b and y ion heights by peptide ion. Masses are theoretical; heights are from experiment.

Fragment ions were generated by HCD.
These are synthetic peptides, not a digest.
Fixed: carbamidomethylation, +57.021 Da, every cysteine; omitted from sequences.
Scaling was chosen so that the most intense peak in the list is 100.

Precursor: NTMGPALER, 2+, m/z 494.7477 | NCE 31
BEGIN PEAKS
(175.119, 12) [y1+]
(216.098, 27) [b2+]
(293.171, 13) [y5++]
(304.162, 5) [y2+]
(321.682, 3) [y6++]
(347.138, 5) [b3+]
(387.202, 1) [y7++]
(404.160, 1) [b4+]
(417.246, 5) [y3+]
(488.283, 6) [y4+]
(585.336, 34) [y5+]
(642.357, 100) [y6+]
(773.397, 66) [y7+]
(874.445, 3) [y8+]
END PEAKS

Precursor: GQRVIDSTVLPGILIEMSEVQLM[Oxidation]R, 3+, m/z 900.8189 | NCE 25
BEGIN PEAKS
(175.119, 14) [y1+]
(322.154, 18) [y2+]
(435.238, 21) [y3+]
(478.762, 9) [b9++]
(535.304, 8) [b10++]
(563.297, 35) [y4+]
(612.341, 15) [b12++]
(662.365, 31) [y5+]
(668.883, 32) [b13++]
(669.368, 51) [b6+]
(725.425, 33) [b14++]
(781.967, 12) [b15++]
(791.408, 28) [y6+]
(816.428, 32) [y14++]
(846.488, 16) [b16++]
(857.448, 14) [b8+]
(878.440, 47) [y7+]
(956.516, 41) [b9+]
(1009.481, 33) [y8+]
(1069.580, 100) [b20++]
(1069.600, 100) [b10+]
(1138.523, 38) [y9+]
(1251.607, 27) [y10+]
(1336.758, 10) [b13+]
(1364.691, 12) [y11+]
END PEAKS

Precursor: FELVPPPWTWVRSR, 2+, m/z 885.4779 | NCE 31
BEGIN PEAKS
(175.119, 3) [y1+]
(262.151, 1) [y2+]
(277.118, 24) [b2+]
(390.202, 31) [b3+]
(418.252, 1) [y3+]
(489.271, 3) [b4+]
(544.293, 4) [y8++]
(586.324, 1) [b5+]
(592.820, 10) [y9++]
(641.346, 100) [y10++]
(683.376, 1) [b6+]
(690.880, 5) [y11++]
(703.400, 1) [y5+]
(747.422, 9) [y12++]
(804.448, 1) [y6+]
(811.944, 1) [y13++]
(990.527, 1) [y7+]
(1087.580, 3) [y8+]
(1184.632, 6) [y9+]
(1281.685, 31) [y10+]
(1380.754, 1) [y11+]
(1508.805, 1) [b12+]
(1595.837, 1) [b13+]
END PEAKS

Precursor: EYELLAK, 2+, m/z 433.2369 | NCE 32
BEGIN PEAKS
(147.113, 49) [y1+]
(218.150, 100) [y2+]
(222.663, 1) [y4++]
(293.113, 7) [b2+]
(331.234, 65) [y3+]
(368.716, 2) [y6++]
(422.156, 1) [b3+]
(444.318, 43) [y4+]
(535.240, 1) [b4+]
(573.361, 42) [y5+]
(736.424, 4) [y6+]
END PEAKS

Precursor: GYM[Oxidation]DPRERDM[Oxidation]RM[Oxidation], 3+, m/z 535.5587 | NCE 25
BEGIN PEAKS
(221.092, 7) [b2+]
(368.127, 8) [b3+]
(370.663, 8) [y5++]
(469.190, 25) [y3+]
(483.154, 48) [b4+]
(511.230, 4) [b8++]
(561.761, 100) [y8++]
(568.743, 65) [b9++]
(619.274, 5) [y9++]
(692.792, 6) [y10++]
END PEAKS

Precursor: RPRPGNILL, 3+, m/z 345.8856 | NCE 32
BEGIN PEAKS
(132.102, 17) [y1+]
(245.186, 1) [y2+]
(254.161, 2) [b2+]
(282.672, 3) [b5++]
(339.693, 100) [b6++]
(396.235, 14) [b7++]
(452.777, 2) [b8++]
(564.336, 1) [b5+]
(678.379, 8) [b6+]
(791.464, 2) [b7+]
END PEAKS